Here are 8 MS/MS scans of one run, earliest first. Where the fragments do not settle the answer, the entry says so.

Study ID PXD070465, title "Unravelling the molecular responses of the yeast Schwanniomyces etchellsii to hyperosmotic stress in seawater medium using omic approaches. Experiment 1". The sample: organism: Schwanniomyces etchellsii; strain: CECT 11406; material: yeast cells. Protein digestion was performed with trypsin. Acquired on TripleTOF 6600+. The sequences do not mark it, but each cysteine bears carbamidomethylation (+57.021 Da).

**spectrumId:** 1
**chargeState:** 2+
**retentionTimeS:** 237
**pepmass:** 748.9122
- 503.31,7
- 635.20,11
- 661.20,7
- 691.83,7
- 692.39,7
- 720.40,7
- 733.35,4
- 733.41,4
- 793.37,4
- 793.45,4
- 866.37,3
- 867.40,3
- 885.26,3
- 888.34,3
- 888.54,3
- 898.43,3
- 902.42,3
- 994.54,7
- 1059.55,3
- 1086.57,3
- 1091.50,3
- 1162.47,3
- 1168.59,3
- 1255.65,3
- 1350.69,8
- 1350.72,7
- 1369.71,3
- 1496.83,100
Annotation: {"y4": 503.31, "y9": 1168.59, "y10 +S": 1255.65, "b6": 720.40, "b11": 1350.72, "p": 1496.83}
Proposed sequence: IKSEYVHHKEVK
Confidence: 0.75
Could also be: another sequence or form (confidence 0.25)
Precursor neutral mass: 1495.810 Da

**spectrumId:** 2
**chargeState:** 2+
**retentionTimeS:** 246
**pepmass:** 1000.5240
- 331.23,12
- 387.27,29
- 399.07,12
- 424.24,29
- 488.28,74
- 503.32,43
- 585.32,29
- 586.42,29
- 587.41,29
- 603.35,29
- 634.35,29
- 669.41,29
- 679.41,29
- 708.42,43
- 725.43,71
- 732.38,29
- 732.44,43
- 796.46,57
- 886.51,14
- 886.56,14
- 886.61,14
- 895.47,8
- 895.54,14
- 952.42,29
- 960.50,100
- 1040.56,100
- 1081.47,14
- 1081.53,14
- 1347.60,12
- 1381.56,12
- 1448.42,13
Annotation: -
Proposed sequence: unassigned
Precursor neutral mass: 1999.033 Da

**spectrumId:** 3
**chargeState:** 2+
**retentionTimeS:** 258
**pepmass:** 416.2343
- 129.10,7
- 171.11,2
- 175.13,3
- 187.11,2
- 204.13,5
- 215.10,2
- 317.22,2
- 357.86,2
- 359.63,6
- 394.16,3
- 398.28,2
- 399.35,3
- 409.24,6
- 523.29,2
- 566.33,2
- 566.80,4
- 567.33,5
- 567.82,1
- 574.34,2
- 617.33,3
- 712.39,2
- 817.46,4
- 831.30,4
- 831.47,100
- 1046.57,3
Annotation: -
Proposed sequence: no confident match
Precursor neutral mass: 830.454 Da

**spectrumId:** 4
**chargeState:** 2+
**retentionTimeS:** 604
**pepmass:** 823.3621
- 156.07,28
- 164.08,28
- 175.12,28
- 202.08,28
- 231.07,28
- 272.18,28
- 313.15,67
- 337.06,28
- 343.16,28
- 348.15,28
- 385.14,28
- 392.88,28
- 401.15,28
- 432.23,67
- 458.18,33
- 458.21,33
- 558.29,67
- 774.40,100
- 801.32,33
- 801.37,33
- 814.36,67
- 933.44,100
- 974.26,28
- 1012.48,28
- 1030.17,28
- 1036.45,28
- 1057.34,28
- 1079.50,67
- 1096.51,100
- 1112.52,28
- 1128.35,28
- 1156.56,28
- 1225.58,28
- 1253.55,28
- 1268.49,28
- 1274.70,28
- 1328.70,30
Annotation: {"y5": 558.29, "y9": 933.44, "y10 +Y": 1096.51, "b2 +NS": 202.08, "y8-H2O": 801.37, "y9-H2O++": 458.21, "y10-NH3": 1079.50, "y11-H2O": 1225.58, "b4-H2O": 385.14, "p-H2O++": 814.36}
Proposed sequence: NSNSFYNSSSQSAPR
Confidence: 0.75
Could also be: another sequence or form (confidence 0.25)
Precursor neutral mass: 1644.710 Da

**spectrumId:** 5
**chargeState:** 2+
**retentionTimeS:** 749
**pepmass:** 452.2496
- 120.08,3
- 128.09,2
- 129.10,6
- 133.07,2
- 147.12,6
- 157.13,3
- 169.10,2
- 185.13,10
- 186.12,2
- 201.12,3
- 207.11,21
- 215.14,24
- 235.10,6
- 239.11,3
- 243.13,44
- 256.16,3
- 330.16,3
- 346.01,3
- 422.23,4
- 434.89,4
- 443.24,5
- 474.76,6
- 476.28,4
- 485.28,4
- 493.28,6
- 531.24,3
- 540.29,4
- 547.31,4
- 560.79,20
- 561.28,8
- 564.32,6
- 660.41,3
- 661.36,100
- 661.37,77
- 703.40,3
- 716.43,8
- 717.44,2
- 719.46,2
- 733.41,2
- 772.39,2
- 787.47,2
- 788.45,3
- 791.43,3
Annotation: {"y1 +K": 147.12, "y4 +GAF": 422.23, "y5 +A": 493.28, "y6 +A": 564.32, "y7 +P": 661.36, "b2 +LE": 243.13, "y1-H2O": 129.10, "y8-H2O": 772.39, "a2": 215.14, "p-H2O++": 443.24, "int PA": 169.10, "immonium F": 120.08}
Proposed sequence: LEPAAGAFK
Confidence: 0.80
Could also be: another sequence or form (confidence 0.20)
Precursor neutral mass: 902.485 Da

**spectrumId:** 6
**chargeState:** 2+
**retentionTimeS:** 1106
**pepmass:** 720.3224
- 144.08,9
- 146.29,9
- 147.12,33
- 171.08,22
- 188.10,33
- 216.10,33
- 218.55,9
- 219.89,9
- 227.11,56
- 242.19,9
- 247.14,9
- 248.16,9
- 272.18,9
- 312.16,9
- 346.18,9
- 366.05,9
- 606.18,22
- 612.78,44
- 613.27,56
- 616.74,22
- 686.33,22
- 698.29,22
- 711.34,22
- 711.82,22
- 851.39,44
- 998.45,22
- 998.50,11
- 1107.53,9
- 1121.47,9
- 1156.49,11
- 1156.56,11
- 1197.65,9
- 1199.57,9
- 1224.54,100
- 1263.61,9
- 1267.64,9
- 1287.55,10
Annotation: -
Proposed sequence: unknown
Precursor neutral mass: 1438.630 Da

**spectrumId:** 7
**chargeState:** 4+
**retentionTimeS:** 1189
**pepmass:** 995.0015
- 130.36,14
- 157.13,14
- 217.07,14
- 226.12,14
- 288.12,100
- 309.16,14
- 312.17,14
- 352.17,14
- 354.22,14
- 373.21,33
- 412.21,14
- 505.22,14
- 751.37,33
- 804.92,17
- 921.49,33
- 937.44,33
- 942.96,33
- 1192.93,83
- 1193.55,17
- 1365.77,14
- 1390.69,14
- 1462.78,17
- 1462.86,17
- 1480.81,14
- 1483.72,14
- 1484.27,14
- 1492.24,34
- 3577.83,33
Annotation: {"y6": 751.37, "y8 +AV": 921.49, "y13": 1390.69, "y18++": 937.44, "y34+++": 1192.93, "b3 +SEA": 288.12}
Proposed sequence: SEAIPGSPQKPIQLSQSNIQPQNSGSSSAHAVNYDALR
Confidence: 0.60
Could also be: another sequence or form (confidence 0.40)
Precursor neutral mass: 3975.977 Da

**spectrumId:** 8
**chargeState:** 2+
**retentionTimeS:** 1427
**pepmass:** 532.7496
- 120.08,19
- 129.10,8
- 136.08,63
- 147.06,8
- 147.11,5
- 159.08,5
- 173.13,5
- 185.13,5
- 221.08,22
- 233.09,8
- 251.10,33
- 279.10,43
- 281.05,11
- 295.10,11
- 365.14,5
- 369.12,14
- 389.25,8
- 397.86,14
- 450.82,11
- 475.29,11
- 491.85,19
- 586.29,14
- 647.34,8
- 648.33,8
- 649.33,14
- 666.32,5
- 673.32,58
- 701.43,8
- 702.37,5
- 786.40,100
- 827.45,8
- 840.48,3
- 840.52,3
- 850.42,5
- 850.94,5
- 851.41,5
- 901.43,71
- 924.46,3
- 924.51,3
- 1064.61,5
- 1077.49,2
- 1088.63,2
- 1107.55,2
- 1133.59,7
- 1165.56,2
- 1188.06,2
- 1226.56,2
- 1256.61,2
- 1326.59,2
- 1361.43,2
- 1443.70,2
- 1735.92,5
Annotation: {"y1 +K": 147.11, "y4 +EFY": 586.29, "y5 +S": 673.32, "y6 +L": 786.40, "y7 +D": 901.43, "b2 +YD": 279.10, "a2": 251.10, "immonium F": 120.08, "immonium Y": 136.08}
Proposed sequence: YDLSEFYK
Confidence: 0.85
Could also be: another sequence or form (confidence 0.15)
Precursor mass error: -1.5 ppm
Precursor neutral mass: 1063.485 Da